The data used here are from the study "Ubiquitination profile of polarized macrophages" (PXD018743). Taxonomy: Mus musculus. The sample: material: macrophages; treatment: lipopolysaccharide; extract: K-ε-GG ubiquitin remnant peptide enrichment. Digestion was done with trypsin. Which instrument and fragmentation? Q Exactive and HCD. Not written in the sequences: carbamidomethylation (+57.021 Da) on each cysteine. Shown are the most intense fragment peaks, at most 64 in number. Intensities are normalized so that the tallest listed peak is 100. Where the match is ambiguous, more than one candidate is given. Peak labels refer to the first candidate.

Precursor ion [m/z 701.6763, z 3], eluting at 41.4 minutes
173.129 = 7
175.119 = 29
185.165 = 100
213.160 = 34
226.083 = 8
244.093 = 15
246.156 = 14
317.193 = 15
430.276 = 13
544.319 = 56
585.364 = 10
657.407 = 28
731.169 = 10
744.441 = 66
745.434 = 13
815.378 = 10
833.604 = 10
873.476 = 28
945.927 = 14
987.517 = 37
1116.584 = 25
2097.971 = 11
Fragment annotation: 175.12 -> y1 +R, 246.16 -> y2 +A, 317.19 -> y3 +A, 430.28 -> y4 +L, 544.32 -> y5 +N, 657.41 -> y6 +I, 744.44 -> y7 +S, 873.48 -> y8 +E, 987.52 -> y9 +N, 945.93 -> y15^2+, 213.16 -> b2 +VI, 815.38 -> y13-H2O^2+, 185.17 -> a2, 226.08 -> NE-H2O internal, 244.09 -> NE internal
Peptide: VINEECK(gg)ENESINLAAR
Conf.: 99%
Formula: C85H143N27O33S | Monoisotopic mass: 2102.0062 Da | Precursor error: +0.4 ppm | Bond coverage: 10 of 16 | From protein: Adhesion G protein-coupled receptor E1 (Adgre1, Q61549) | Protein positions: 490-506 | Organism: Mus musculus | Measured neutral mass: 2102.007 Da